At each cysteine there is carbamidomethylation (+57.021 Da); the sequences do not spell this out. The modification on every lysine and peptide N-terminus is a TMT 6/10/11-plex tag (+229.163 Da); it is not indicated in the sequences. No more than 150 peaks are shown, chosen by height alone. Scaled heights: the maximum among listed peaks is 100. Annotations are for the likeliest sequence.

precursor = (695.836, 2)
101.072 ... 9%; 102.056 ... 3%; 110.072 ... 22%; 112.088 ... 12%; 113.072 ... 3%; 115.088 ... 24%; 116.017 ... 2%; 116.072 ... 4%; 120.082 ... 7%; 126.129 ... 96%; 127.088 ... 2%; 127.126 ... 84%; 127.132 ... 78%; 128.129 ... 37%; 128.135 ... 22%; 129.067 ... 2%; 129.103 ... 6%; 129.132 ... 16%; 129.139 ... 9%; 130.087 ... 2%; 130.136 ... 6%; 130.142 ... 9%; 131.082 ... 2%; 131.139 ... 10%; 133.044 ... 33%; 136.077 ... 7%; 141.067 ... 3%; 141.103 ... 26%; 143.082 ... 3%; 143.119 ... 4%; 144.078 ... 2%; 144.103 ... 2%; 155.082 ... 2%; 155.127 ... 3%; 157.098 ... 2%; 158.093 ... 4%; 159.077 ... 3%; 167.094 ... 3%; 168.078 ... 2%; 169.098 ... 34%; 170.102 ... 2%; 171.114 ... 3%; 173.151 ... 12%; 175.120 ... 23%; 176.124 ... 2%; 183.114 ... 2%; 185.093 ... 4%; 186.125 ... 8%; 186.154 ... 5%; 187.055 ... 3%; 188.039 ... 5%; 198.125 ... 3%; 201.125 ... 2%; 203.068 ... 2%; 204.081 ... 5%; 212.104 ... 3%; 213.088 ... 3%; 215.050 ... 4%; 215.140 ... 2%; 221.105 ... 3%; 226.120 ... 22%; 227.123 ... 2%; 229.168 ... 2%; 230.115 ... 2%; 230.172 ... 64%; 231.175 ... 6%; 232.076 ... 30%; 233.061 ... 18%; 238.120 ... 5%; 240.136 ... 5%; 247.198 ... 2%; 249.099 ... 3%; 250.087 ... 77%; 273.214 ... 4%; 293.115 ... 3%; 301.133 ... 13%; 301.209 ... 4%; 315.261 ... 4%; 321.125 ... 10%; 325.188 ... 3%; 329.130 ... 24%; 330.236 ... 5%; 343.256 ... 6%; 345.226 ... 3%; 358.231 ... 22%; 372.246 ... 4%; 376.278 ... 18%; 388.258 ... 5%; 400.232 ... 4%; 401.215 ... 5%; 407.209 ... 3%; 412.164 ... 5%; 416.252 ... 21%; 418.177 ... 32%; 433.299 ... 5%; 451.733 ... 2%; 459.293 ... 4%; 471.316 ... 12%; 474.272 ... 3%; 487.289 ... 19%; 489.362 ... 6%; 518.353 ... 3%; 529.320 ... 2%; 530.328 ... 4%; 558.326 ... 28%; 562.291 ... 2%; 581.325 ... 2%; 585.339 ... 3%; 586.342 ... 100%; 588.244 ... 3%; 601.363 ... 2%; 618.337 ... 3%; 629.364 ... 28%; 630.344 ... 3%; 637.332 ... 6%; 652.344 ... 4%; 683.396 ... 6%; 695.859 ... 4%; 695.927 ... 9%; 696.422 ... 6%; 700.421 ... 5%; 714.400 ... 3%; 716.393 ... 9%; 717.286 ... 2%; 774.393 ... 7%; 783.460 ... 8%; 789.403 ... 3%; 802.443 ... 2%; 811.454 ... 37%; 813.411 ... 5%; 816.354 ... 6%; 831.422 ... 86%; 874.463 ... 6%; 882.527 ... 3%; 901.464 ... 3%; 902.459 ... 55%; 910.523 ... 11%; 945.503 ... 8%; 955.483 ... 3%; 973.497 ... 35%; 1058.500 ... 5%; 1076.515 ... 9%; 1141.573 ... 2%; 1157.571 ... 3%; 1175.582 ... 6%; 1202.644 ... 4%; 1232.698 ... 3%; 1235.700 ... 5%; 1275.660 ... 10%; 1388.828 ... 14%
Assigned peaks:
y2 +CA 250.087
y3 +A 321.125
y4 +P 418.177
b1 +W 416.252
b2 +A 487.289
b3 +A 558.326
b4 +A 629.364
b5 +S 716.393
b6 +D 831.422
b7 +A 902.459
b8 +A 973.497
y2-H2O 232.076
b6-H2O 813.411
b8-H2O 955.483
a1 388.258
a2 459.293
a3 530.328
a7 874.463
a8 945.503
internal-AAS-H2O 212.104
internal-AAS 230.115
internal-AAP 240.136
internal-PAC 329.130
Imm-C(cam) 133.044
intact tag 230.172
tag reporter 126.129
tag reporter 127.126
tag reporter 127.132
tag reporter 128.129
tag reporter 128.135
tag reporter 129.132
tag reporter 129.139
tag reporter 130.136
tag reporter 130.142
tag reporter 131.139
intact tag 13C 231.175
Likeliest peptide: WAAASDAAPACA
Confidence: very high, 99%
PTMs: only the fixed ones
Elemental formula: C57[13C]4H92N15[15N]O19S
Calculated mass: 1389.6550 Da
Intensity explained: 55%
Source protein: hydroxymethylglutaryl-CoA lyase (H16_A0186, Q0KF83)
Protein positions: 300-311
Organism: Cupriavidus necator
Measured neutral mass: 1389.657 Da

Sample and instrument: Source species: Cupriavidus necator H16. Recorded for this sample: strain: H16; material: cells. Digest: trypsin. Run on Q Exactive. Processing: isotope clusters collapsed and converted to charge 1; other peaks left as measured.